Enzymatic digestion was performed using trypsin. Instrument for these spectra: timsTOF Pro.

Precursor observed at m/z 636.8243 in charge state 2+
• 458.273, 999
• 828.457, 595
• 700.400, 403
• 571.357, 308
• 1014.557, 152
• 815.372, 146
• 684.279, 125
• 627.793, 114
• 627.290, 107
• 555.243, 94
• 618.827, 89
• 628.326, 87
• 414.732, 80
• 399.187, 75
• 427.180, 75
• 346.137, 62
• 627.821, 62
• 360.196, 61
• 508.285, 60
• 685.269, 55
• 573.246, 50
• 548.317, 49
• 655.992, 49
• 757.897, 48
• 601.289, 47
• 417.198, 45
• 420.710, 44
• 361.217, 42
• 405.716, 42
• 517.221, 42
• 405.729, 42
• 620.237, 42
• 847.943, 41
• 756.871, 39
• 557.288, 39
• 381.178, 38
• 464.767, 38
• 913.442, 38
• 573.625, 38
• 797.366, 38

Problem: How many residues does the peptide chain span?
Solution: It contains 11 residues.

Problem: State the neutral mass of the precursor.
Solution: 1271.634 Da [(m/z − 1.00728) × 2].

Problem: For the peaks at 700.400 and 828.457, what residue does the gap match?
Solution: The residue mass of glutamine (Q) is 128.059, which matches the gap of 128.057.

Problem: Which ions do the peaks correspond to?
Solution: [(361.217, "y3 +VSR"), (458.273, "y4 +P"), (571.357, "y5 +I"), (700.400, "y6 +E"), (828.457, "y7 +Q"), (414.732, "y7^2+"), (1014.557, "y9 +SV"), (573.246, "b5"), (815.372, "b7 +EI"), (405.729, "y7-H2O^2+"), (427.180, "b4-H2O"), (555.243, "b5-H2O"), (684.279, "b6-H2O"), (685.269, "b6-NH3"), (797.366, "b7-H2O"), (627.821, "prec-H2O^2+"), (628.326, "prec-H2O^2+ isotope")]

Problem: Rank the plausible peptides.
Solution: EQ[Deamidated]SVQEIPVSR
Probability correct: 0.98

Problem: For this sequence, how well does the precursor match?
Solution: Theoretical m/z = 636.8251, thus error = -1.3 ppm.

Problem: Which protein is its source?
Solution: Plasminogen (PLG, P06868), residues 648 to 658.

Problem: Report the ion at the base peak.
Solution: At m/z 458.273 the ion is y4, which denotes the last 4 residues (PVSR), charge 1+.